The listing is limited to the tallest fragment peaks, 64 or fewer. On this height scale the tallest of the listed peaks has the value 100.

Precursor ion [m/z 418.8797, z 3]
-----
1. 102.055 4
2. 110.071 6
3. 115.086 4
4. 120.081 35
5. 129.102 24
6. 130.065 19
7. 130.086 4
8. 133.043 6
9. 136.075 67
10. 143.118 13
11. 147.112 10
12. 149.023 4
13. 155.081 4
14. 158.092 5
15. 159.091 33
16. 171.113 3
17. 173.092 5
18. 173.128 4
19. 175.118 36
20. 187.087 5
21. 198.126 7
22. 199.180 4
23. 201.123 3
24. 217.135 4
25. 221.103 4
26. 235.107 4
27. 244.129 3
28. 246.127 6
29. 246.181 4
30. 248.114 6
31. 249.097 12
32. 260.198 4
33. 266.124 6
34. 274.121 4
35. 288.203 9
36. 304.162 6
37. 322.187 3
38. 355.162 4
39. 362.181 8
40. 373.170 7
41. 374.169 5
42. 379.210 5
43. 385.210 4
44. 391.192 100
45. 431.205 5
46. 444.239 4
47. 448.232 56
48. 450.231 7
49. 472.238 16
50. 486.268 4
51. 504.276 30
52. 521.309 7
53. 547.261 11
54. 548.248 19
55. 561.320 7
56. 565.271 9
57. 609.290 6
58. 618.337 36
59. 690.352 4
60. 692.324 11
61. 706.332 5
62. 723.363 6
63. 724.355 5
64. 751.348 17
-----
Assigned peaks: imm. E (102.055), imm. H (110.071), y1-NH3 (158.092), imm. W (159.091), internal LS-CO (173.128), y1 (175.118), internal LS (201.123), y4-NH3^2 (244.129), b2-H2O (248.114), b2-NH3 (249.097), b2 (266.124), y2 (304.162), internal HLA (322.187), b3-NH3 (362.181), y3-NH3 (374.169), b3 (379.210), y3 (391.192), y4-H2O (486.268), y4 (504.276), b5-H2O (547.261), b5-NH3 (548.248), b5 (565.271), y5 (690.352), b6 (751.348)
Proposed sequence: QHLADWLSER
How sure: 0.99
Mods: none | Chemical formula: C55H83N17O17 | Calculated monoisotopic mass: 1253.6153 Da | Precursor mass error: +1.6 ppm | Cleavages seen: 7 of 9 | Precursor neutral mass: 1253.617 Da | Order not fixed by the main ion series: Q1-H2, A4-D5
Another precursor seems to contribute: DKEVYGIC[+57.0215]LR, charge 3, m/z 418.22; its peaks: y2 (288.203), b3 (373.170), y3 (448.232), b4 (472.238), y4 (561.320), y5 (618.337), b6 (692.324)

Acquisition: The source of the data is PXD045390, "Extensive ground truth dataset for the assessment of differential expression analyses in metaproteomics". Digestion enzyme: trypsin. Instrument = Orbitrap Exploris 480; fragmentation = HCD.